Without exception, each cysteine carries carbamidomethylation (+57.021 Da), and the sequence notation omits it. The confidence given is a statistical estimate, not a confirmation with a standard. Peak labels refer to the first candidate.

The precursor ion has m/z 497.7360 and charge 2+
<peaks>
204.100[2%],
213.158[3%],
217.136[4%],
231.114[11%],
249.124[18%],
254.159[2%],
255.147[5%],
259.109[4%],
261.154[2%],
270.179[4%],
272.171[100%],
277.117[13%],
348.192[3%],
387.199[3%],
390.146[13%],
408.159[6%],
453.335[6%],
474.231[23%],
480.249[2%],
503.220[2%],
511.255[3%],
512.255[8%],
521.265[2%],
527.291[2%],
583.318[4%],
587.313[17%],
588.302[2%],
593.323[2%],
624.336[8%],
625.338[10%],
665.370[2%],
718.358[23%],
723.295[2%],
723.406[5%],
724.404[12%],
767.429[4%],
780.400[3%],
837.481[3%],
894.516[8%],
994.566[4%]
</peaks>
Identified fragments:
272.171 y2 +PR
387.199 y3 +D
474.231 y4 +S
587.313 y5 +I
718.358 y6 +M
277.117 b2 +EF
408.159 b3 +M
723.295 b6 +ISD
254.159 y2-H2O
255.147 y2-NH3
259.109 b2-H2O
390.146 b3-H2O
249.124 a2
Possible identities:
1. EFMISDPR - 99%
Modifications: none
Elemental formula: C43H67N11O14S
Calculated mass: 993.4590 Da
Mass error: -1.5 ppm
Intensity explained: 66%
Cleavages seen: 5 of 7
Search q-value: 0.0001
Precursor neutral mass: 993.457 Da

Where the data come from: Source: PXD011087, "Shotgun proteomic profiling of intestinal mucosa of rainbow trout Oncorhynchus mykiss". Sample: Oncorhynchus mykiss. Protease used: trypsin. Spectra from TripleTOF 5600.